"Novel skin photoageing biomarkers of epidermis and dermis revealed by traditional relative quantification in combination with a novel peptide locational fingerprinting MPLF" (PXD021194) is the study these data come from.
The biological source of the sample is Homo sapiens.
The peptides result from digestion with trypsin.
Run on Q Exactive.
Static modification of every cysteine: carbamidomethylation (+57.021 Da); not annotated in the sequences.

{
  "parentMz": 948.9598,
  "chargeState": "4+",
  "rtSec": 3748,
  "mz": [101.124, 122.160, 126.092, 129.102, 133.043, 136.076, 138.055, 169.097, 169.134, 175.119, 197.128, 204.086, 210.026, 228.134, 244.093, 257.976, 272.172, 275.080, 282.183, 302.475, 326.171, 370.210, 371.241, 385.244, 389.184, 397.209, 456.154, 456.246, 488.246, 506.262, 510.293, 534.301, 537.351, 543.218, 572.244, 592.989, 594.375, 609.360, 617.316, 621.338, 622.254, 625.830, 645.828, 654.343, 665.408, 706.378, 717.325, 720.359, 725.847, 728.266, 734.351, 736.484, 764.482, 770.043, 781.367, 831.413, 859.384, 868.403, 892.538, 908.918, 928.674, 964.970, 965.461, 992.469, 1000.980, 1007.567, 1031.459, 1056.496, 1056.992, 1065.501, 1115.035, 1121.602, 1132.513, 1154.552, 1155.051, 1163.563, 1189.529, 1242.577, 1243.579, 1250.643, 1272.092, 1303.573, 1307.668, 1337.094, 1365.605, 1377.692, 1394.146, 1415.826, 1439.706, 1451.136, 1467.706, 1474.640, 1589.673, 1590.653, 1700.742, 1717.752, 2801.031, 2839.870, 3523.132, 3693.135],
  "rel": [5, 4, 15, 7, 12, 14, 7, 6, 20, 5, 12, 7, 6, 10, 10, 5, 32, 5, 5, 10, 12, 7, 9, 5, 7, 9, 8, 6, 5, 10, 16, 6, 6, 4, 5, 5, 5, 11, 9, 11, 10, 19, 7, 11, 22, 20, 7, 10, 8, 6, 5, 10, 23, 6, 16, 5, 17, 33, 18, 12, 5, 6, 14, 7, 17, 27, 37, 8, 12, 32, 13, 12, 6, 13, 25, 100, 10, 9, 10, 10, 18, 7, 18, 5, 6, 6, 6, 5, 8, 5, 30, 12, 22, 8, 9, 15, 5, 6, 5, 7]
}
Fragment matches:
| m/z | ion |
|---|---|
| 175.12 | y_1 |
| 272.17 | y_2 |
| 371.24 | y_3 |
| 534.30 | y_4 |
| 621.34 | y_5 |
| 781.37 | y_6 |
| 868.40 | y_7 |
| 1031.46 | y_8 |
| 1132.51 | y_9 |
| 1189.53 | y_10 |
| 1303.57 | y_11 |
| 1474.64 | y_13 |
| 1589.67 | y_14 |
| 1717.75 | y_15 |
| 859.38 | y_15^2+ |
| 908.92 | y_16^2+ |
| 965.46 | y_17^2+ |
| 1000.98 | y_18^2+ |
| 1065.50 | y_19^2+ |
| 1115.04 | y_20^2+ |
| 1163.56 | y_21^2+ |
| 1243.58 | y_22^2+ |
| 1272.09 | y_23^2+ |
| 1451.14 | y_26^2+ |
| 169.10 | b_2 |
| 282.18 | b_3 |
| 537.35 | b_5 |
| 665.41 | b_6 |
| 764.48 | b_7 |
| 892.54 | b_8 |
| 1007.57 | b_9 |
| 1121.60 | b_10 |
| 1250.64 | b_11 |
| 625.83 | b_11^2+ |
| 1307.67 | b_12 |
| 654.34 | b_12^2+ |
| 1467.71 | b_13 |
| 734.35 | b_13^2+ |
| 1700.74 | y_15-17 |
| 992.47 | y_18-17^2+ |
| 1056.50 | y_19-18^2+ |
| 1056.99 | y_19-17^2+ |
| 1154.55 | y_21-18^2+ |
| 1155.05 | y_21-17^2+ |
| 617.32 | b_11-17^2+ |
| 645.83 | b_12-17^2+ |
| 725.85 | b_13-17^2+ |
| 736.48 | a_7 |
| 1439.71 | a_13 |
| 169.13 | internal PV-28 |
| 197.13 | internal PV |
| 228.13 | internal VQ |
| 244.09 | internal QD |
| 326.17 | internal PVE |
| 397.21 | internal PVEA |
| 510.29 | internal PVEAL |
| 594.38 | internal PLRVQ |
| 609.36 | internal PVEALV |
| 133.04 | immonium C(cam) |
| 136.08 | immonium Y |
Possible identities:
- APLRVQVQDNEGCPVEALVKDNGNGTYSCSYVPR, 0.99
Formula: C160H254N48O55S2 | Calculated monoisotopic mass: 3791.7996 Da | Matched intensity: 77% | Bonds covered: 30 of 33 | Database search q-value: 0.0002 | Protein's organism: Homo sapiens | Measured neutral mass: 3791.810 Da